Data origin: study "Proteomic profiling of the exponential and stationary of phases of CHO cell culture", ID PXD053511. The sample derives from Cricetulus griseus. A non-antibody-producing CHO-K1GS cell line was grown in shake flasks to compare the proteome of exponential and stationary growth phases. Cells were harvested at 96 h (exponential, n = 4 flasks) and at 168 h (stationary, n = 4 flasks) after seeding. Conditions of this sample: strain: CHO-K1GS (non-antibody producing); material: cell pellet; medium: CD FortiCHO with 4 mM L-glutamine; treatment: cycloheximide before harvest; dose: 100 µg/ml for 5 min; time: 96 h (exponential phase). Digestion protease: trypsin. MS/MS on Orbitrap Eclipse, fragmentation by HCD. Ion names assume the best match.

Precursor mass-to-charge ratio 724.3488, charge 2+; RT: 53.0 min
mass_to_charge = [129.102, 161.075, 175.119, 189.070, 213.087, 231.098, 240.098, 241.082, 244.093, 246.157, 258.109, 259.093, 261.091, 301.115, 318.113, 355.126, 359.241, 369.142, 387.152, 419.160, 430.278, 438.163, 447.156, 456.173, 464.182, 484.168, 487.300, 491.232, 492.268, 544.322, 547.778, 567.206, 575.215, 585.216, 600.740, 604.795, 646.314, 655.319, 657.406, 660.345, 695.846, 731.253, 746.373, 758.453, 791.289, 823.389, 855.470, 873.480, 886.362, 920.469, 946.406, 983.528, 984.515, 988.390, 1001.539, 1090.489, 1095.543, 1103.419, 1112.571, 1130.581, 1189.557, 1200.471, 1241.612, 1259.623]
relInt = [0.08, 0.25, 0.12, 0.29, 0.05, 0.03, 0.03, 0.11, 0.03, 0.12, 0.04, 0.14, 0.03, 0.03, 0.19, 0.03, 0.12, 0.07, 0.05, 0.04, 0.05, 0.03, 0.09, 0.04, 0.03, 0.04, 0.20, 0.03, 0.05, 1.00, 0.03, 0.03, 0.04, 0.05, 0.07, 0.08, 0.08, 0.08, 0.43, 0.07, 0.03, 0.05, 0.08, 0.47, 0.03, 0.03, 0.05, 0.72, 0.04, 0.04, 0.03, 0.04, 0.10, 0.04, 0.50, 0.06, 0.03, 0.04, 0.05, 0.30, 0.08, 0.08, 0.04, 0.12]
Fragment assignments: {"544.32": "y6", "873.48": "y9", "1001.54": "y10", "758.45": "y8", "657.41": "y7", "1130.58": "y11", "189.07": "b2", "161.08": "a2", "487.30": "y5", "318.11": "b3", "259.09": "internal-EE", "1259.62": "y12", "246.16": "y2", "175.12": "y1", "359.24": "y3", "241.08": "internal-EE-H2O", "984.52": "y10-NH3", "447.16": "b4", "369.14": "internal-EEQ-H2O", "430.28": "y4", "1112.57": "y11-H2O", "387.15": "internal-EEQ", "492.27": "y10-H2O 2+", "855.47": "y9-H2O", "983.53": "y10-H2O", "1241.61": "y12-H2O", "258.11": "internal-EQ", "575.22": "b5", "886.36": "b8-H2O", "419.16": "a4", "240.10": "internal-EQ-H2O", "231.10": "internal-EE-CO", "791.29": "b7", "244.09": "internal-QD", "261.09": "internal-ME"}
Peptide: GMEEQDTLGGALAR (99%)
Theoretical neutral mass: 1446.6773 Da
Share of listed intensity explained: 81%
Cleavages seen: 12 of 13
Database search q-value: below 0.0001
Observed mass: 1446.683 Da
Residues the ladder does not order: G1-M2